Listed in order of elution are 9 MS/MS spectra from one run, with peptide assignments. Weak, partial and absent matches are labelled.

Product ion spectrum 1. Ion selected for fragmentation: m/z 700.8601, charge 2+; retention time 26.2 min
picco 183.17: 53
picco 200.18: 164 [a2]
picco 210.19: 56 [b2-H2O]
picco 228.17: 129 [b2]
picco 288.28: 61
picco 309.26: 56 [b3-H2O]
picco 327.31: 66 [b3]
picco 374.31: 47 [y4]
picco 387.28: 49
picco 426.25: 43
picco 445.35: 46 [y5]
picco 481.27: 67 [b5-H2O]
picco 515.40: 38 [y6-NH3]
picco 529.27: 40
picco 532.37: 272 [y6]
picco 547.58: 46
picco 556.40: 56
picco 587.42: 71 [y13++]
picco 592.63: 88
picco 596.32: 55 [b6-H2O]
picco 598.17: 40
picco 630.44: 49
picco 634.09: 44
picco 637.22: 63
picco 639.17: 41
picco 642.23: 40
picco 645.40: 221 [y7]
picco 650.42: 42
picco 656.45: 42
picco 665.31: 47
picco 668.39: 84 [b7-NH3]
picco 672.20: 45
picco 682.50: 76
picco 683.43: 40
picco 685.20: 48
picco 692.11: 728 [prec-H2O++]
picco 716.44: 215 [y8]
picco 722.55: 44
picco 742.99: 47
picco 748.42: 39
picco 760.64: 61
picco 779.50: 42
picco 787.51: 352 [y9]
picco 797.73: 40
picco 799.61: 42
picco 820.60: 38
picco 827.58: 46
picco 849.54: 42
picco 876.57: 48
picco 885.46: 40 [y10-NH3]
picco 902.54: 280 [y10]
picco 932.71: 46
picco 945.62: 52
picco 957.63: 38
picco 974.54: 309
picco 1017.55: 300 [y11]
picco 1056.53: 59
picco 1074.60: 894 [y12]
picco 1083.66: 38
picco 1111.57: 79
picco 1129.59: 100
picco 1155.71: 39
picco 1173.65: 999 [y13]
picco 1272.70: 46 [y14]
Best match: QVVGN[+0.9840]DAAISAGAAR
Confidence: 99%
Runners-up: nothing close
Elemental formula: C57H97N19O22
Matched intensity: 69%
Neutral mass: 1399.706 Da
Order not shown by the fragments: G12-R15

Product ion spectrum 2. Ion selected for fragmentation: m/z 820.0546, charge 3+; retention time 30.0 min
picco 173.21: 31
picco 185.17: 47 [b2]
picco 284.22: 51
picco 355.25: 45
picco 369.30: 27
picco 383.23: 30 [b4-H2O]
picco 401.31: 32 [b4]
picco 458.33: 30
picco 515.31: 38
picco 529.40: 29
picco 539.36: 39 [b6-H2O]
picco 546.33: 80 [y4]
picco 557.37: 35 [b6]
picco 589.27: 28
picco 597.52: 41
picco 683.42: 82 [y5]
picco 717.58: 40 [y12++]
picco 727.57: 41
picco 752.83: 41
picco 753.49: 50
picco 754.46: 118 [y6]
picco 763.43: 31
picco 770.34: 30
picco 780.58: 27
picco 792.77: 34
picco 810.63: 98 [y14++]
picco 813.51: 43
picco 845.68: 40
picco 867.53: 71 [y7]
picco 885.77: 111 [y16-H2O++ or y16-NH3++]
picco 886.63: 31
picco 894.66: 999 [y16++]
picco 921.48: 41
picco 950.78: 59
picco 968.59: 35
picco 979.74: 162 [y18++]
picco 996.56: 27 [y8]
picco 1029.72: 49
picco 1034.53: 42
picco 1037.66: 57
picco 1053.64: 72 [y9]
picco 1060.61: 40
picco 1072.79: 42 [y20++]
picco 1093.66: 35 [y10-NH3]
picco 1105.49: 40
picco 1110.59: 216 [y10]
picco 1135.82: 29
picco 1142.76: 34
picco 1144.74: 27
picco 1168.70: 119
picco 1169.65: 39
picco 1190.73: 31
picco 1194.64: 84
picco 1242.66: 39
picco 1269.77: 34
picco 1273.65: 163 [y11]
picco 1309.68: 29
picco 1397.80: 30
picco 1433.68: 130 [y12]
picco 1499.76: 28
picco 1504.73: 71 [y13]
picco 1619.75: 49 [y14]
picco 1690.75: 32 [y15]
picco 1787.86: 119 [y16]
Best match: IAESVGIPADAC[+57.0215]YGGEIAHQENR at M+1
Confidence: 99%
Runners-up: nothing close
Elemental formula: C103H161N31O37S
Matched intensity: 65%
Neutral mass: 2457.142 Da (M+1 peak)
Order not shown by the fragments: I1-A2, Q20-R23

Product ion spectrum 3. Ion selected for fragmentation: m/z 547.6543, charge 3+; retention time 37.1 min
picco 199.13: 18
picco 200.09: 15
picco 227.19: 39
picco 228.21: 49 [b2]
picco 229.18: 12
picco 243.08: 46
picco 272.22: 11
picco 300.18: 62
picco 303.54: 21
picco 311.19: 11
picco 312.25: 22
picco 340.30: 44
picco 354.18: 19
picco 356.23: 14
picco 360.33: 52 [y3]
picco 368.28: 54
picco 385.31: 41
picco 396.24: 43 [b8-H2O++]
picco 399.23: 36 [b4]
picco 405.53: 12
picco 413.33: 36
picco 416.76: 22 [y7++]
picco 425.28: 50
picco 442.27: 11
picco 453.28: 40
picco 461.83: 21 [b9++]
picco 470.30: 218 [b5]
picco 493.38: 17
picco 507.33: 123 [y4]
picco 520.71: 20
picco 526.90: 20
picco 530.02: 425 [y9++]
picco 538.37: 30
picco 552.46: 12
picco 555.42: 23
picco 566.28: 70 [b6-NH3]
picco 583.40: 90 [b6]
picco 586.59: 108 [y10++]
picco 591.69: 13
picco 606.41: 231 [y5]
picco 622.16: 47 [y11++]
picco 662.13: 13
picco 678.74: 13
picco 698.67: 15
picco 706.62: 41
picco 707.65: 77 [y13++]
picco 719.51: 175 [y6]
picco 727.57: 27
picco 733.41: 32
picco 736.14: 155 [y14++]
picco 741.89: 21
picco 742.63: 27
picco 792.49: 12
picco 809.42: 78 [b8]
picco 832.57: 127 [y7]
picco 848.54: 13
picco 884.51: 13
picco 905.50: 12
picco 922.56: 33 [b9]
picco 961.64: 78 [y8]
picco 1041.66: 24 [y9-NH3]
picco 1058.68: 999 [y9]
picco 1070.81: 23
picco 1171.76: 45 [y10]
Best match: [+57.0215]-LGGNALPELIVFGKR
Confidence: 85%
Runners-up: nothing close
Elemental formula: C75H125N21O20
Matched intensity: 77%
Neutral mass: 1639.941 Da
Order not shown by the fragments: G3-N4, G13-R15

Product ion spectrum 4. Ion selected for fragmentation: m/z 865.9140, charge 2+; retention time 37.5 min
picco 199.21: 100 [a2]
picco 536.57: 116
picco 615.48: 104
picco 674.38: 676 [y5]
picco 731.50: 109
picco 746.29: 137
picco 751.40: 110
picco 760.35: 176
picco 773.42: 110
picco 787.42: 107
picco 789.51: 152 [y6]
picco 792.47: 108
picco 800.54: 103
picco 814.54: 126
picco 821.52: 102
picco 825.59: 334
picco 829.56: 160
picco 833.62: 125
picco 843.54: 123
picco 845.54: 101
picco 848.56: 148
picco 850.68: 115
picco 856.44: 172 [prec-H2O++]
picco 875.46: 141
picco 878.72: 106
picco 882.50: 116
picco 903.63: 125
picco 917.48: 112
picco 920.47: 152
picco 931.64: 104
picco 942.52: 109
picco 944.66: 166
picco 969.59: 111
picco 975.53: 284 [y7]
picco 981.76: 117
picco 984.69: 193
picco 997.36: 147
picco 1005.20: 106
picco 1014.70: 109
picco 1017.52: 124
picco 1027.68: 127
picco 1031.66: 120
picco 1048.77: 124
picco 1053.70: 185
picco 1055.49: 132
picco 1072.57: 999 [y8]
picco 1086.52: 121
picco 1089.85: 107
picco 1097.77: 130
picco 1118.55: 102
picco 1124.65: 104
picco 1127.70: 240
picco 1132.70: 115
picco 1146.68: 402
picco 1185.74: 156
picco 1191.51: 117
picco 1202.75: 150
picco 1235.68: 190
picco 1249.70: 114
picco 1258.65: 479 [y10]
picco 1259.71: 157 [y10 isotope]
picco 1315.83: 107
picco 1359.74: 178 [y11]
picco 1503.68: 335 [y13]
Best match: ILGSTGEPWDPESWR at M+1
Confidence: 99%
Runners-up: nothing close
Elemental formula: C78H112N20O25
Matched intensity: 32%
Neutral mass: 1729.813 Da (M+1 peak)
Order not shown by the fragments: G3-S4, G6-E7, P11-R15

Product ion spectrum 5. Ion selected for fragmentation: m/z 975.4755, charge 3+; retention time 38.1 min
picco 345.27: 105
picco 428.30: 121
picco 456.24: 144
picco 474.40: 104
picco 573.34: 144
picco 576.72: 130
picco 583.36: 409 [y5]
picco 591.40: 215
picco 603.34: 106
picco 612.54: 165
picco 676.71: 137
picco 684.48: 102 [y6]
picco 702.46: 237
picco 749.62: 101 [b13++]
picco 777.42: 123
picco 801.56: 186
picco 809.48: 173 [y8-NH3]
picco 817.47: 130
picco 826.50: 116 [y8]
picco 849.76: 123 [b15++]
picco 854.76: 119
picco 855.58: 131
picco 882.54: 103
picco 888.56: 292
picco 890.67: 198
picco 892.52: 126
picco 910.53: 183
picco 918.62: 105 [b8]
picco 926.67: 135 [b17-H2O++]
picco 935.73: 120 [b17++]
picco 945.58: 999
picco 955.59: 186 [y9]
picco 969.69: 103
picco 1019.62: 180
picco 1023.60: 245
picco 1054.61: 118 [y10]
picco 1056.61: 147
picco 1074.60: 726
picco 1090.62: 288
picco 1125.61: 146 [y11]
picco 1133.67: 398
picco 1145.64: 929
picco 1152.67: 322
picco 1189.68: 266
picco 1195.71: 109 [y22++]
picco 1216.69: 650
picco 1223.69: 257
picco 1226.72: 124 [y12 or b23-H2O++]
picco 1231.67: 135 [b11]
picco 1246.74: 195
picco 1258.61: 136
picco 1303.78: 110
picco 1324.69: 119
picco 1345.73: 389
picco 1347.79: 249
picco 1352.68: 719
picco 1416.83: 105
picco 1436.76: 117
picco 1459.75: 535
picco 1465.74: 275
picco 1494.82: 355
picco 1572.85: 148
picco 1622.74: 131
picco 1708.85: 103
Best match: AYDAIVEREALHEAETAVEAATEAHAR at M+1
Confidence: 90%
Runners-up: nothing close
Elemental formula: C124H195N37O45
Matched intensity: 15%
Neutral mass: 2923.405 Da (M+1 peak)
Order not shown by the fragments: A1-I5, V6-R8, E9-L11, H12-E13, A14-E15, E23-R27

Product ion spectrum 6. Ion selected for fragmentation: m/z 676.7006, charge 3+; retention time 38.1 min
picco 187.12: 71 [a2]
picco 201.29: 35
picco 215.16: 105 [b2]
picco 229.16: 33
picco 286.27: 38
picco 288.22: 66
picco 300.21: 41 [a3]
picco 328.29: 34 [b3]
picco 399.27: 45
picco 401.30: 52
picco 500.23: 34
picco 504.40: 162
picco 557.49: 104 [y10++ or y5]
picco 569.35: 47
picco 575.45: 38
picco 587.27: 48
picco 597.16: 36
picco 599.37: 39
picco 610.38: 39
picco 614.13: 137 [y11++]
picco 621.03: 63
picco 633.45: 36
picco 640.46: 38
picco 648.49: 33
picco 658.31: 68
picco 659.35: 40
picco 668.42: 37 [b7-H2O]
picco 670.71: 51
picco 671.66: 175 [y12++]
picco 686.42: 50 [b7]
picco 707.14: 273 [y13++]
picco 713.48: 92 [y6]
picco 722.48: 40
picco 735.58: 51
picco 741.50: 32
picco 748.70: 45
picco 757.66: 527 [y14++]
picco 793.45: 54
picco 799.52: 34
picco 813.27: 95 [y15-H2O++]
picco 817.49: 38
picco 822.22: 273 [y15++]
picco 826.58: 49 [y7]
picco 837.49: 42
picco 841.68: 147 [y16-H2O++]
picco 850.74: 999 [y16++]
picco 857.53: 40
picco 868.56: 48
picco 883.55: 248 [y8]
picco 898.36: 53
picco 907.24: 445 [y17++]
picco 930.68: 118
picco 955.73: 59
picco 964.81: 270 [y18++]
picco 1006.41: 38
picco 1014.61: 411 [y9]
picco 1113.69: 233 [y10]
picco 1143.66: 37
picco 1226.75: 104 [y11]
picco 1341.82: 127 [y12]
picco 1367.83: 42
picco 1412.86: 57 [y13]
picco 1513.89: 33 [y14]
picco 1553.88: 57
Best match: VDLGETADLVMGIRPEAIK at M+1
Confidence: 99%
Runners-up: nothing close
Elemental formula: C88H151N23O29S
Matched intensity: 73%
Neutral mass: 2027.080 Da (M+1 peak)
Order not shown by the fragments: R14-K19

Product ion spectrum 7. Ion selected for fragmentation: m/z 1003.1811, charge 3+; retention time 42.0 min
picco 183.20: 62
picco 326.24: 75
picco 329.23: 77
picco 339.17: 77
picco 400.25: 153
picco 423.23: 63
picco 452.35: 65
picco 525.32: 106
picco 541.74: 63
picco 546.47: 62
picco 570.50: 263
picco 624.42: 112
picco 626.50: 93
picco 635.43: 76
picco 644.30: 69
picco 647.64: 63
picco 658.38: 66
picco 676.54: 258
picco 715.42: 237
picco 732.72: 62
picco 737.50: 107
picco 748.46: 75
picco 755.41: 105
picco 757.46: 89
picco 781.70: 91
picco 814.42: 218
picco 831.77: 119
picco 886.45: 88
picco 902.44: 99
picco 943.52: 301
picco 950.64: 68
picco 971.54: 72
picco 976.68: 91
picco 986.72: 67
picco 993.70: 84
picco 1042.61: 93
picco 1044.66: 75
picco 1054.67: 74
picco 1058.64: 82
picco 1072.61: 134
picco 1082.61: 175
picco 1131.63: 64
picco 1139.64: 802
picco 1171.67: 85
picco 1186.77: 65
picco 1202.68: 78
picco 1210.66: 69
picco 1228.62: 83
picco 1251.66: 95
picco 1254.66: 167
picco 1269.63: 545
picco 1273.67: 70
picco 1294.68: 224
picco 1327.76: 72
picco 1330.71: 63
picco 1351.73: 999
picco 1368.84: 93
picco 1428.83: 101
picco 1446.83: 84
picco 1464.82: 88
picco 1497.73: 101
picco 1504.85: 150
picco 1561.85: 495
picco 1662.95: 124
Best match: unidentified
Neutral mass: 3006.521 Da

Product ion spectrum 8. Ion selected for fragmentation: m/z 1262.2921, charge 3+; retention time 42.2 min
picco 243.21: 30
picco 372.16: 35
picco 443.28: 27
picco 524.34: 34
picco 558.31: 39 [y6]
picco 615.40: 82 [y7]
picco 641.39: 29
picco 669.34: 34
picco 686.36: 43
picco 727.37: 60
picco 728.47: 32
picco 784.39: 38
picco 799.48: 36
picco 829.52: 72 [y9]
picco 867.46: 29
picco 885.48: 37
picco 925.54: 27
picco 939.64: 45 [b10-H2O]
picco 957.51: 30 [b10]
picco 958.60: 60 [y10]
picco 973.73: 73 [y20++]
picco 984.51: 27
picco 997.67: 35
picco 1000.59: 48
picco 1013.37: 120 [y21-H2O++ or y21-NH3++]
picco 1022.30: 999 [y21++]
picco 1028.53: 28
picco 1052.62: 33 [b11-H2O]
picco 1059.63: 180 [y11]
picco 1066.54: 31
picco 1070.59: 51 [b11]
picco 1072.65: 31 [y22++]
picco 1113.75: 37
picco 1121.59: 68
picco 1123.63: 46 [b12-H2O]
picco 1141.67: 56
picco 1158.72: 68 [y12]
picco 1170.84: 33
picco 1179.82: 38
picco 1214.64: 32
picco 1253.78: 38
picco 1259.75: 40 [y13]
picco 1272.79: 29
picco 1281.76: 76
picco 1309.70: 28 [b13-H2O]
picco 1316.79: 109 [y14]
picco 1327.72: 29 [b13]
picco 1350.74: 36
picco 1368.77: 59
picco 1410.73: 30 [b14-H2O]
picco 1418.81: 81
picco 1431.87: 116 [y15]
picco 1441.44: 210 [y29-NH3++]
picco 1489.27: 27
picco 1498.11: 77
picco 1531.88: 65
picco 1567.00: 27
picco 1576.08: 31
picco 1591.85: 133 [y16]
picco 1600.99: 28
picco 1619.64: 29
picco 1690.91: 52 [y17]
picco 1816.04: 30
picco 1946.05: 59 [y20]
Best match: GLLTDTGLDALAWTDPTPPGTVC[+57.0215]DGTVTETLGGGAVVR at M+1
Confidence: 99%
Runners-up: nothing close
Elemental formula: C163H263N43O58S
Matched intensity: 64%
Neutral mass: 3783.854 Da (M+1 peak)
Order not shown by the fragments: G1-A10, A12-W13, T14-P16, P19-T21, T30-L31, G33-R38

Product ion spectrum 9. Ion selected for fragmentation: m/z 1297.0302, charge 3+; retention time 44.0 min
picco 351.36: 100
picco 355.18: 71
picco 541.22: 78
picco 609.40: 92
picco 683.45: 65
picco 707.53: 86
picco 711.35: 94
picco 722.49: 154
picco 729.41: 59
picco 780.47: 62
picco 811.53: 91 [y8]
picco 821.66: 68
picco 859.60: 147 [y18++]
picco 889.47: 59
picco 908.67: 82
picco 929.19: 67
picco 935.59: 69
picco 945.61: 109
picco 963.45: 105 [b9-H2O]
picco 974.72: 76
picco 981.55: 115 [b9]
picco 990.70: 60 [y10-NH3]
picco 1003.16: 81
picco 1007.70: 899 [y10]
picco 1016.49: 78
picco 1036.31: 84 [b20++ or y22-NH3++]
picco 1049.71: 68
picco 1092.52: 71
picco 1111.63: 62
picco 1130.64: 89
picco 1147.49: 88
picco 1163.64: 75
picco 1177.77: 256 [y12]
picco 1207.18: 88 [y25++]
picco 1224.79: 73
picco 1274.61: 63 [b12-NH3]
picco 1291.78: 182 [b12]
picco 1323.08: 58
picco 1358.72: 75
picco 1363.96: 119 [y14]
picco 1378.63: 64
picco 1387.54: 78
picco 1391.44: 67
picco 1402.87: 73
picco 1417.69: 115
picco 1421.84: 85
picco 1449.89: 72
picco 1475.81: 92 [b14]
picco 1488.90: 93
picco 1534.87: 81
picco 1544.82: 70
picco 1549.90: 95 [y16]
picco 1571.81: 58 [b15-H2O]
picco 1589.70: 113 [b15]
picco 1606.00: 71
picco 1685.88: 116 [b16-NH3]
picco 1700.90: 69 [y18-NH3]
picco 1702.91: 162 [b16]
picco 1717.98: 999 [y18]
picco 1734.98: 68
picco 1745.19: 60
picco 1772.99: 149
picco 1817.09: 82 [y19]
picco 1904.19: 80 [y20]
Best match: MYLADANTTPVNLANLPAISVPAGEADGLPVGLQLVGPK at M+2
Confidence: 90%
Runners-up: nothing close
Elemental formula: C174H284N44O54S
Matched intensity: 55%
Neutral mass: 3888.069 Da (M+2 peak)
Order not shown by the fragments: M1-T9, P10-N12, L13-A14, P17-I19, P22-A23, G24-E25, A26-D27, G28-L29, P30-V31, G32-K39

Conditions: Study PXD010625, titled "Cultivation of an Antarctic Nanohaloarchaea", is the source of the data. The study cultivates the Antarctic nanohaloarchaeon Candidatus Nanohaloarchaeum antarcticus and shows it depends on the haloarchaeal host Halorubrum lacusprofundi. Proteomics of an enrichment co-culture rich in the nanohaloarchaeon assessed its metabolic pathways and the very large SPEARE protein. Protein from one culture was separated by gel electrophoresis into molecular-weight slices, and each slice was analysed. Sample details: run type: fraction series; organism: Candidatus Nanohaloarchaeum antarcticus with Halorubrum lacusprofundi (enrichment co-culture); material: cells (whole cell protein extract); extract: SDS-PAGE gel slice, in-gel trypsin digest; fraction: gel slice 52-95 kDa. Digested with trypsin. Instrument: Orbitrap Fusion Lumos. Fragments were measured at unit resolution, so match them within 0.5 m/z.